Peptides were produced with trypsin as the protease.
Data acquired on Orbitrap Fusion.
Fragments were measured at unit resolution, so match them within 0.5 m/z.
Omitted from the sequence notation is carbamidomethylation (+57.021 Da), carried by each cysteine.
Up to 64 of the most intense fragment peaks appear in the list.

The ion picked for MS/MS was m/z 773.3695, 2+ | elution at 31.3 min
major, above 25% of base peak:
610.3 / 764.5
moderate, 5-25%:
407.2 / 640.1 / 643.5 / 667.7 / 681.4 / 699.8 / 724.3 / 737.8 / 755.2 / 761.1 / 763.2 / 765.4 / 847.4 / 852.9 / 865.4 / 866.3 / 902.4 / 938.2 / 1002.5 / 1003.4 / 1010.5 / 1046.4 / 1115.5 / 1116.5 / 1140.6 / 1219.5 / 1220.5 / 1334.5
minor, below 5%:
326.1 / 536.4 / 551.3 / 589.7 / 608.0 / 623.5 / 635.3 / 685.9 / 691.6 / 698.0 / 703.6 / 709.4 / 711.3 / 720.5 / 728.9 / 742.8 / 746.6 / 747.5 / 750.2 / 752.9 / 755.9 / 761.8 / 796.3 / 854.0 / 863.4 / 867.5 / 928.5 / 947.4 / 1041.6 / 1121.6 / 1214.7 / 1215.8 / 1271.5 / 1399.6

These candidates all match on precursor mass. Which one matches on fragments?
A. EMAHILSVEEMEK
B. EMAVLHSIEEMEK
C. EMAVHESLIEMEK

B, sequence EMAVLHSIEEMEK. Tally of matched b and y ions: 10 for A, 13 for B and 10 for C.

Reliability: near certain
Assigned peaks: y3 at 407.2 | y4 at 536.4 | y10++ at 608.0 | y11++ at 643.5 | b6 at 681.4 | prec-H2O++ at 764.5 | y7-H2O at 847.4 | b8-H2O at 863.4 | y7 at 865.4 | y7 isotope at 866.3 | y8 at 1002.5 | y8 isotope at 1003.4 | b9 at 1010.5 | y9 at 1115.5 | y9 isotope at 1116.5 | b10-H2O at 1121.6 | y10 at 1214.7 | y10 isotope at 1215.8 | b12 at 1399.6